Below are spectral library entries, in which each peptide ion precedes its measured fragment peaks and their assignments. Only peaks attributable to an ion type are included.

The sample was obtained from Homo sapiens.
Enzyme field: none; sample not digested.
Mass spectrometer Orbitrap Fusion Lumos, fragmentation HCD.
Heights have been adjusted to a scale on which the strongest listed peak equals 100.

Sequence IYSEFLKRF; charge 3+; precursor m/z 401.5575
120.081 | 63 [Imm-F],
136.076 | 100 [Imm-Y],
189.087 | 16 [int(SE-CO)],
217.082 | 16 [int(SE)],
223.108 | 22 [int(YS-CO)],
233.092 | 13 [int(YS-H2O)],
249.160 | 18 [a2],
251.103 | 10 [int(YS)],
322.188 | 9 [y2],
355.721 | 16 [y5++],
411.237 | 13 [y6-H2O++],
420.243 | 9 [y6++],
450.282 | 30 [y3],
463.759 | 39 [y7++],
545.290 | 21 [y8++],
563.367 | 45 [y4],
710.435 | 69 [y5],
839.480 | 39 [y6],
926.510 | 49 [y7]
Estimated probability: 0.99

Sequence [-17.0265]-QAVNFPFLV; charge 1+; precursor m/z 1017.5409
120.081 | 12 [Imm-F],
231.170 | 14 [y2],
254.150 | 21 [a3],
282.144 | 23 [b3],
358.213 | 42 [int(PFL)],
368.193 | 22 [a4],
396.188 | 53 [b4],
475.292 | 28 [y4],
543.258 | 100 [b5]
Estimated probability: 0.95

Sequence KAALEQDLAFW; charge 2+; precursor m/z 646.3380
120.081 | 80 [Imm-F],
159.092 | 24 [Imm-W],
201.124 | 7 [int(DL-CO)],
205.097 | 81 [y1],
229.118 | 5 [int(DL)],
244.093 | 8 [int(QD)],
300.155 | 6 [int(DLA)],
352.166 | 50 [y2],
513.305 | 5 [b5],
641.365 | 5 [b6],
756.389 | 31 [b7],
841.476 | 5 [a8],
869.475 | 23 [b8],
912.518 | 10 [a9],
922.498 | 6 [b9-H2O],
940.510 | 100 [b9],
1059.577 | 7 [a10],
1087.577 | 60 [b10]
Estimated probability: 0.99

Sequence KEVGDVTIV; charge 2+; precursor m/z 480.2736
118.086 | 44 [y1],
173.129 | 13 [int(VT-CO)],
201.123 | 8 [int(VT)],
231.170 | 22 [y2],
356.187 | 23 [b7-H2O++],
357.212 | 8 [b3],
365.193 | 8 [b7++],
511.252 | 6 [b5-H2O],
529.261 | 22 [b5],
628.329 | 31 [b6],
701.382 | 9 [a7],
711.367 | 95 [b7-H2O],
729.377 | 100 [b7],
814.468 | 9 [a8],
824.452 | 14 [b8-H2O],
842.464 | 37 [b8]
Estimated probability: 0.99

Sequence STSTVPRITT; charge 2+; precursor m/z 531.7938
120.066 | 2 [y1],
161.092 | 16 [a2],
171.076 | 9 [b2-H2O],
189.087 | 20 [b2],
258.108 | 8 [b3-H2O],
343.713 | 2 [y6++],
359.156 | 13 [b4-H2O],
428.748 | 2 [y8-H2O++],
458.224 | 5 [b5-H2O],
490.299 | 2 [y4],
522.791 | 2 [p-H2O++],
587.352 | 100 [y5],
686.420 | 17 [y6],
787.468 | 21 [y7],
856.491 | 3 [y8-H2O],
874.500 | 60 [y8],
943.522 | 2 [b9]
Estimated probability: 0.99